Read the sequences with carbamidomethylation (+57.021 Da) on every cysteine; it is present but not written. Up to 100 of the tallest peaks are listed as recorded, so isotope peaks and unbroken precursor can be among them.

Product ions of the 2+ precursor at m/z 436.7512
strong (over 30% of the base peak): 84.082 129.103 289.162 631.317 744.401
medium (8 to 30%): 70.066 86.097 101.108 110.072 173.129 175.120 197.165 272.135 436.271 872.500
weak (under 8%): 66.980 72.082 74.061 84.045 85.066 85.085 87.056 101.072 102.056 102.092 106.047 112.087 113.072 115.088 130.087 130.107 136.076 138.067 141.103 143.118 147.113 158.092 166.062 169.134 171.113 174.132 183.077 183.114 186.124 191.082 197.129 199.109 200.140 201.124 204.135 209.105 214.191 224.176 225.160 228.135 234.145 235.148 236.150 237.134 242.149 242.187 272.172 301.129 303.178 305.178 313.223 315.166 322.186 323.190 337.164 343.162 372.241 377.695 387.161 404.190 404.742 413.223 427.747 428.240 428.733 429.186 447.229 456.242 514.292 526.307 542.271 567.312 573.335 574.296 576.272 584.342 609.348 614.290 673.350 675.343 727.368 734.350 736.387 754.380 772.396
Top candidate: KLGGIDNR [almost certain]
Modified residues: none
Monoisotopic mass: 871.4876 Da
Error: +0.3 ppm
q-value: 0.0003
Protein match: Isocitrate dehydrogenase [NADP] (icd2, A0ABY3ZAJ5)
Location: 648-655
Taxon: Streptomyces rimosus
Precursor neutral mass: 871.488 Da
Marked peaks: {"84.082": "K-NH3 immonium", "631.317": "y6", "289.162": "y2", "744.401": "y7", "872.500": "p", "86.097": "L/I immonium", "175.120": "y1", "101.108": "a1", "272.135": "y2-NH3", "428.240": "p-NH3++", "224.176": "b2-H2O", "242.187": "b2", "574.296": "y5", "584.342": "b6", "112.087": "R-NH3 immonium", "85.085": "K-NH3 immonium 13C", "614.290": "y6-NH3", "225.160": "b2-NH3", "214.191": "a2", "404.190": "y3", "158.092": "y1-NH3", "343.162": "int IDN", "427.747": "p-H2O++", "228.135": "int LGG", "387.161": "y3-NH3", "87.056": "N immonium", "567.312": "b6-NH3"}

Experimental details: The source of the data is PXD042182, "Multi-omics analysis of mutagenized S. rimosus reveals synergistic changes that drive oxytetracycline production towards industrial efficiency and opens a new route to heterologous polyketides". Sample source (organism): Streptomyces rimosus subsp. rimosus. Recorded for this sample: material: cells. Digestion: trypsin. Source instrument: Q Exactive HF. Where isotope peaks gave a fragment's charge, it was converted to its singly charged m/z.